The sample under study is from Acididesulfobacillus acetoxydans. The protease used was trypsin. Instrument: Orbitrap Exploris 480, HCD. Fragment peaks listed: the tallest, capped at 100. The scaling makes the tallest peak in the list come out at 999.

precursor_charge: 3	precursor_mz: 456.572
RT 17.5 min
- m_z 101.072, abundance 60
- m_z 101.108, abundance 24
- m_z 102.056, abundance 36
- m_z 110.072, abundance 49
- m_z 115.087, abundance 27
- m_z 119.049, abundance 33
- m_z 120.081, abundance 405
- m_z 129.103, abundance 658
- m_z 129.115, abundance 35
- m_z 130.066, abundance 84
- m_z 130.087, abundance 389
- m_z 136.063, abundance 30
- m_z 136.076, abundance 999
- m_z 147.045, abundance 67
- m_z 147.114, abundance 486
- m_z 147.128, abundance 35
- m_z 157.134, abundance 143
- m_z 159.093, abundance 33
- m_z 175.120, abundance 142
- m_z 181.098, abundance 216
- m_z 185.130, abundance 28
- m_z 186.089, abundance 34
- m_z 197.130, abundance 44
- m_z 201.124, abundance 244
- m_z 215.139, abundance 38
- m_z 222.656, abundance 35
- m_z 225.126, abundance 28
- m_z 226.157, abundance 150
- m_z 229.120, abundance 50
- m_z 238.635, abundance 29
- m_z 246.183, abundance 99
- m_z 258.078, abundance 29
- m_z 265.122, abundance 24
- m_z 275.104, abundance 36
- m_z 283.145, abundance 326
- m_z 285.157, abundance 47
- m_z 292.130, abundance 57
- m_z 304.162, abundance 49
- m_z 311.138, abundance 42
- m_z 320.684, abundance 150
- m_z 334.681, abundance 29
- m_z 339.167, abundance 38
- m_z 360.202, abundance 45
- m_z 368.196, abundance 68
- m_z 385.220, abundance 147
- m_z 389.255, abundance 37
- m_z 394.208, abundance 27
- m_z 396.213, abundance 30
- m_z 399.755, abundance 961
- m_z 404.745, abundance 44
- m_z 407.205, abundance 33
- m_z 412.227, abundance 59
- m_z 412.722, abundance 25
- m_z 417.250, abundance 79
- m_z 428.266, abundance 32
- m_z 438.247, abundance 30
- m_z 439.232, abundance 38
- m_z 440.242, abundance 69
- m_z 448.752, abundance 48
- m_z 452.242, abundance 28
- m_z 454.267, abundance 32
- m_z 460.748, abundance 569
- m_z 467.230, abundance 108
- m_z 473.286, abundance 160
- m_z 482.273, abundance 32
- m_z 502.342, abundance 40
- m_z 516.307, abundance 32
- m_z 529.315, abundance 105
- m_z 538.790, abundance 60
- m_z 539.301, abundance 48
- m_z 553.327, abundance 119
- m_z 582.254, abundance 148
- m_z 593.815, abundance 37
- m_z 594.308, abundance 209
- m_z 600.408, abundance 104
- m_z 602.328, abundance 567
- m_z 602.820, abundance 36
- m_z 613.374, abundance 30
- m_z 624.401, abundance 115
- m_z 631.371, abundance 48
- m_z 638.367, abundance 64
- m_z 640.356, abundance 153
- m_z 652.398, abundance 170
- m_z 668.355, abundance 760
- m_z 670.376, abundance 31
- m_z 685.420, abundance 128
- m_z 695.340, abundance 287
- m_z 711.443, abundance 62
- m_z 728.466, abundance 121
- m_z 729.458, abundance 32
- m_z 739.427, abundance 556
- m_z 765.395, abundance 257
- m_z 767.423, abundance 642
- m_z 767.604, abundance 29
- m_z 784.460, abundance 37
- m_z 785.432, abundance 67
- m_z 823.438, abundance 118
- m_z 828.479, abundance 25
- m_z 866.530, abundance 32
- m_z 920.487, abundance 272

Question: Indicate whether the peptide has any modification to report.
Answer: No modification to report.

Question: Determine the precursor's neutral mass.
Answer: 1366.694 Da, where the mass equals 3 times (m/z − 1.00728).

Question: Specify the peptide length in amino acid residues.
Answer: Residue count: 11.

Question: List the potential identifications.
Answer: YQGVPKLDYER [firm]

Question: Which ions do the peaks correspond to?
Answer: {"136.08": "Imm-Y", "460.75": "y7++", "695.34": "y5", "920.49": "y7", "594.31": "y10-NH3++", "582.25": "y4", "385.22": "b7-NH3++", "175.12": "y1", "823.44": "y6", "467.23": "y3", "538.79": "y9++", "101.07": "Imm-Q", "412.23": "y6++", "292.13": "b2", "304.16": "y2", "285.16": "int(QGV)", "339.17": "y5-H2O++", "593.82": "y10-H2O++", "275.10": "b2-NH3", "602.82": "y10++", "102.06": "Imm-E", "129.12": "Imm-R", "454.27": "int(PKLD)", "101.11": "Imm-K"}
Another precursor seems to contribute: DIRPWVK, charge 2, m/z 457.27; its peaks: y1 147.11, b2 229.12, y2 246.18, b4 482.27, y4 529.32, b5 668.36, y5 685.42, b6 767.42